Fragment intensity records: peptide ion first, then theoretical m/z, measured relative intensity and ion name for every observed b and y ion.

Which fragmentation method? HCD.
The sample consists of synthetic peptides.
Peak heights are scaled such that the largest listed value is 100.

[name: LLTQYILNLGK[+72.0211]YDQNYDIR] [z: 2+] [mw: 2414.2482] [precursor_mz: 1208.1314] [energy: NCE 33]
m/z;I(rel);ion
175.119;23;y1
227.175;21;b2
288.203;100;y2
328.223;4;b3
403.230;8;y3
456.282;7;b4
566.293;6;y4
619.345;27;b5
680.336;7;y5
732.429;10;b6
808.395;33;y6
923.422;15;y7
959.556;4;b8
1086.485;32;y8
1286.601;16;y9
1343.623;77;y10
1456.707;27;y11
1570.750;41;y12
1683.834;33;y13
1796.918;13;y14
1959.981;3;y15

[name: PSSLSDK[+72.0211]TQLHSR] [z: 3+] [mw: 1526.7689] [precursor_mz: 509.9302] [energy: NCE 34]
m/z;I(rel);ion
175.119;100;y1
185.092;29;b2
200.109;7;y3^2+
256.651;2;y4^2+
262.151;54;y2
272.124;17;b3
371.204;3;y6^2+
385.208;7;b4
394.195;2;b7^2+
399.210;89;y3
444.719;5;b8^2+
471.262;21;y7^2+
472.240;6;b5
512.294;71;y4
528.775;13;y8^2+
572.291;52;y9^2+
587.267;13;b6
628.833;14;y10^2+
633.820;2;b11^2+
640.353;64;y5
672.349;13;y11^2+
677.336;2;b12^2+
715.865;25;y12^2+
741.400;94;y6
787.383;7;b7
941.516;31;y7
1056.543;38;y8
1143.575;81;y9
1256.659;6;y10

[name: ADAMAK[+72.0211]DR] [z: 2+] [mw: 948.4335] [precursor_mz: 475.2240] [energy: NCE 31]
m/z;I(rel);ion
175.119;31;y1
187.071;40;b2
258.108;42;b3
281.153;4;y4^2+
290.146;9;y2
346.673;7;y5^2+
382.192;2;y6^2+
389.149;4;b4
460.186;1;b5
490.262;25;y3
561.299;100;y4
692.340;40;y5
763.377;43;y6
775.329;1;b7
878.404;14;y7

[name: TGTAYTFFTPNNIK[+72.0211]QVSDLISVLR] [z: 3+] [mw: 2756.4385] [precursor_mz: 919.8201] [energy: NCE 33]
m/z;I(rel);ion
159.076;4;b2
175.119;31;y1
260.124;7;b3
288.203;15;y2
331.161;9;b4
387.271;6;y3
474.303;39;y4
494.225;5;b5
587.388;20;y5
700.472;41;y6
742.341;4;b7
815.499;25;y7
884.502;4;y15^2+
889.409;3;b8
902.531;100;y8
935.026;3;y16^2+
990.457;10;b9
1001.599;70;y9
1129.658;75;y10
1329.774;79;y11
1428.679;6;b13
1442.858;6;y12
1556.901;6;y13

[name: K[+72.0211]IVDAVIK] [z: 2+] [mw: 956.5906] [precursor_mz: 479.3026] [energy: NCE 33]
m/z;I(rel);ion
147.113;39;y1
260.197;41;y2
314.207;21;b2
359.265;7;y3
413.276;7;b3
430.302;20;y4
528.303;4;b4
545.329;21;y5
599.340;16;b5
644.398;100;y6
698.408;5;b6
757.482;30;y7

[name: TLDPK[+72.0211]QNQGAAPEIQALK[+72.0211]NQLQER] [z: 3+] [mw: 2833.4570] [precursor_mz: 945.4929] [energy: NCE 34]
m/z;I(rel);ion
175.119;100;y1
215.139;54;b2
304.162;54;y2
330.166;49;b3
432.220;51;y3
787.406;48;y6
987.522;66;y7
1054.516;27;b9
1100.606;63;y8
1171.643;73;y9